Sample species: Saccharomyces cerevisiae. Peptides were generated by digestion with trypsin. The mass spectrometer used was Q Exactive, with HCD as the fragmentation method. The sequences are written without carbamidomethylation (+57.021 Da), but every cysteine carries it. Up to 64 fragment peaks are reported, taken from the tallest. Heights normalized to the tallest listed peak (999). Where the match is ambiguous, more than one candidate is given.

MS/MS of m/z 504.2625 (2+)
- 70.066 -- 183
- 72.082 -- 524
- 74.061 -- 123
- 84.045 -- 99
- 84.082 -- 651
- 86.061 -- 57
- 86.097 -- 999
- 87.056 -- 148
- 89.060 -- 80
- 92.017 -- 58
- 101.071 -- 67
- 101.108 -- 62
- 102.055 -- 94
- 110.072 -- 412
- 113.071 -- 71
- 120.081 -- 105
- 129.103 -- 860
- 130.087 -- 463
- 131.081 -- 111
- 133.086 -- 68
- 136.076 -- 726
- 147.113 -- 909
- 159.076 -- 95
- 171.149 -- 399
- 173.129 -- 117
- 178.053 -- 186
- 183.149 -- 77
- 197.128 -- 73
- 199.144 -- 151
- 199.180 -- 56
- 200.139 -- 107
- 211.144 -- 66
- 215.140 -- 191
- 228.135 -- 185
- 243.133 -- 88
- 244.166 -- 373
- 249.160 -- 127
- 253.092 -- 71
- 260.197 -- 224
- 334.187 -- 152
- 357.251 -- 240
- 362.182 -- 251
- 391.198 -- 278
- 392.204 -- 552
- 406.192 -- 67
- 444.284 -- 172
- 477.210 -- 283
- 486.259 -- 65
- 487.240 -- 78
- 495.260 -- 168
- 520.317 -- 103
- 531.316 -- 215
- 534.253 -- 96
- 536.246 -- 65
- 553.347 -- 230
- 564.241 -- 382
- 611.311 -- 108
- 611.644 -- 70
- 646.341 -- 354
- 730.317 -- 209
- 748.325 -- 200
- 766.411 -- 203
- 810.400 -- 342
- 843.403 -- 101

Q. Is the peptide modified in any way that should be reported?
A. Yes, it carries cyclisation to pyroglutamate on the N-terminus.

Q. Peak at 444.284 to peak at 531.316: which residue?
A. Taking the difference yields 87.032, in agreement with serine (S), residue mass 87.032.

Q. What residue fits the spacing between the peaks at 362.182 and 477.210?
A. Spacing 115.028 -> aspartate (D), residue mass 115.027.

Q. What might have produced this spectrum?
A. [-17.0265]-QLHDSPSLK
Probability: 0.99

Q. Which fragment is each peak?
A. 70.066 -> imm. P; 84.045 -> a1; 84.082 -> imm. K-17; 86.097 -> imm. L/I; 101.071 -> imm. Q; 101.108 -> imm. K; 110.072 -> imm. H; 129.103 -> y1-18; 130.087 -> y1-17; 147.113 -> y1; 197.128 -> a2; 253.092 -> internal HD; 260.197 -> y2; 334.187 -> a3; 362.182 -> b3; 392.204 -> y7^2; 444.284 -> y4; 477.210 -> b4; 495.260 -> precursor-18^2; 531.316 -> y5; 536.246 -> a5; 564.241 -> b5; 646.341 -> y6; 730.317 -> b7-18; 748.325 -> b7; 843.403 -> b8-18